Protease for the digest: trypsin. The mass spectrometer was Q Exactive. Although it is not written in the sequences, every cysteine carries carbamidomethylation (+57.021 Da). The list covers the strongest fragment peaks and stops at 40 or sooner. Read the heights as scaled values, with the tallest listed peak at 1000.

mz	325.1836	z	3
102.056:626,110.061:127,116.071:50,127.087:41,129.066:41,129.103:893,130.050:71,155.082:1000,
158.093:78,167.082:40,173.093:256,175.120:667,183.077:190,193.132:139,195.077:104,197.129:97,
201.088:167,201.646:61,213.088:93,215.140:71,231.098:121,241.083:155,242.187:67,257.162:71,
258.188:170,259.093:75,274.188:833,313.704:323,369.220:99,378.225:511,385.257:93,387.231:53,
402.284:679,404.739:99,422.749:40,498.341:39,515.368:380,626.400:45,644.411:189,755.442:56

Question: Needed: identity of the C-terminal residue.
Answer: The residue is arginine (R).

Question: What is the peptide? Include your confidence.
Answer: EAEELKVR 99%

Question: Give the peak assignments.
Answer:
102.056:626 a1,110.061:127 unassigned,116.071:50 unassigned,127.087:41 unassigned,129.066:41 unassigned,129.103:893 unassigned,130.050:71 unassigned,155.082:1000 unassigned,
158.093:78 y1-NH3,167.082:40 unassigned,173.093:256 a2,175.120:667 y1,183.077:190 b2-H2O,193.132:139 y3-NH3++,195.077:104 unassigned,197.129:97 unassigned,
201.088:167 b2,201.646:61 y3++,213.088:93 unassigned,215.140:71 unassigned,231.098:121 internal EE-CO,241.083:155 internal EE-H2O,242.187:67 internal LK,257.162:71 y2-NH3,
258.188:170 y4++,259.093:75 internal EE,274.188:833 y2,313.704:323 y5-H2O++,369.220:99 unassigned,378.225:511 y6-H2O++,385.257:93 y3-NH3,387.231:53 y6++,
402.284:679 y3,404.739:99 unassigned,422.749:40 y7++,498.341:39 y4-NH3,515.368:380 y4,626.400:45 y5-H2O,644.411:189 y5,755.442:56 y6-H2O